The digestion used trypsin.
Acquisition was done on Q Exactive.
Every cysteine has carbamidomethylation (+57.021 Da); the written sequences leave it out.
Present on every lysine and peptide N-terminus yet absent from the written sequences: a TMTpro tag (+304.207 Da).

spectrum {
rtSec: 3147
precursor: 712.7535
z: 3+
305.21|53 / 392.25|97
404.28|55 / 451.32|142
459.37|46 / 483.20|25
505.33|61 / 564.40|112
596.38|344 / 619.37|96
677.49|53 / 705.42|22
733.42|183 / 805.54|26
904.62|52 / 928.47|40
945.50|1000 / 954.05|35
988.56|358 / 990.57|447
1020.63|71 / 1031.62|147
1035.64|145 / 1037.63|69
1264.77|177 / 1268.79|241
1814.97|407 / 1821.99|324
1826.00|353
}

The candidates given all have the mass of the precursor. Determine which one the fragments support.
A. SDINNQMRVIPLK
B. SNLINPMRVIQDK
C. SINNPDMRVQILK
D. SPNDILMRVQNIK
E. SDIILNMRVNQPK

C, SINNPDMRVQILK. Matched b and y fragment ions: 3 for A, 3 for B, 11 for C, 3 for D and 2 for E.

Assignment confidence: confident, 99%
Explained peaks: 945.50 is b6; 596.38 is y7^2; 733.42 is b4; 451.32 is y1; 564.40 is y2; 392.25 is b1; 619.37 is b3; 505.33 is b2; 305.21 is whole tag; 677.49 is y3; 904.62 is y5; 928.47 is b6-17; 805.54 is y4; 705.42 is a4